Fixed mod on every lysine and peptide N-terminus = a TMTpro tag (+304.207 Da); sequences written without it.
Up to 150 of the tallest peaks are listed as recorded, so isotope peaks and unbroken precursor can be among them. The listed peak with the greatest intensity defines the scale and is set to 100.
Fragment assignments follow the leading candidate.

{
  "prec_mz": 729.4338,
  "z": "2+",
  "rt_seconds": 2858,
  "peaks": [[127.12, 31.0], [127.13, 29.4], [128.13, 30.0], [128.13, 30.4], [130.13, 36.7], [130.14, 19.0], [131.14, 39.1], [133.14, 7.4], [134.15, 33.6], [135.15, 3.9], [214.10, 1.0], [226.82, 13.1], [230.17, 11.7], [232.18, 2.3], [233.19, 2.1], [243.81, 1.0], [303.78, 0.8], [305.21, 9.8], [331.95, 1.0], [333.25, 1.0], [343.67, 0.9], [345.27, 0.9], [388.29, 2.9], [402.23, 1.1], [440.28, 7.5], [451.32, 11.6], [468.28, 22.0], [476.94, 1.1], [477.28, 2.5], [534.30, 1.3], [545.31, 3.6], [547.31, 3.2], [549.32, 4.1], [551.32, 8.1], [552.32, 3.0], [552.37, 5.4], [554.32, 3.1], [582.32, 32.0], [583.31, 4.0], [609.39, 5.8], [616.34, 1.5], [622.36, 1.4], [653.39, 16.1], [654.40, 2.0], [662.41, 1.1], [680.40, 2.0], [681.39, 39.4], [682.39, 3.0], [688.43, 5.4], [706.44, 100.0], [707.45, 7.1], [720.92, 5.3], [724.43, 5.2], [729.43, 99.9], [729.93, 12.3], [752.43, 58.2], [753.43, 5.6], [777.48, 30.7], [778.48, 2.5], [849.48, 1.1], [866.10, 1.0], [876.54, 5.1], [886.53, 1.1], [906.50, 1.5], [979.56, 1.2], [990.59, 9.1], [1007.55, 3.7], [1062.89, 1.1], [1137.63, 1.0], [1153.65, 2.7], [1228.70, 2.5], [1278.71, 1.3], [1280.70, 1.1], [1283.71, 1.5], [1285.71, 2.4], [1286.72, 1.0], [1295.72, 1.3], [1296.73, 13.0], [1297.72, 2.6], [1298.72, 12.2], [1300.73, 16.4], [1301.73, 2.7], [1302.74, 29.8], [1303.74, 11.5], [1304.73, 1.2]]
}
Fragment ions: y1 at 451.32 | y2 at 552.37 | y3 at 609.39 | y4 at 706.44 | y5 at 777.48 | y6 at 876.54 | y7 at 990.59 | b1 at 468.28 | b2 at 582.32 | b3 at 681.39 | b4 at 752.43 | b5 at 849.48 | b6 at 906.50 | b7 at 1007.55 | y4-H2O at 688.43 | a1 at 440.28 | a2 at 554.32 | a3 at 653.39 | a4 at 724.43 | prec-NH3++ at 720.92 | prec++ at 729.43 | whole tag at 305.21 | reporter ion at 127.12 | reporter ion at 127.13 | reporter ion at 128.13 | reporter ion at 128.13 | reporter ion at 130.13 | reporter ion at 130.14 | reporter ion at 131.14 | reporter ion at 133.14 | reporter ion at 134.15 | reporter ion at 135.15 | a3 isotope at 654.40 | b3 isotope at 682.39 | y4 isotope at 707.45 | prec++ isotope at 729.93 | b4 isotope at 753.43 | y5 isotope at 778.48
Plausible peptides:
#1 YNVAPGTK (confident, 99%)
Molecular formula: C54[13C]14H110N12[15N]4O18 | Theoretical neutral mass: 1456.8535 Da | Precursor error: -0.3 ppm | Share of listed intensity explained: 81% | Bonds covered: 7 of 7 | Observed mass: 1456.853 Da | Order taken from the database: none

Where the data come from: Peptides were generated by digestion with trypsin. Mass spectrometer used: Orbitrap Fusion Lumos.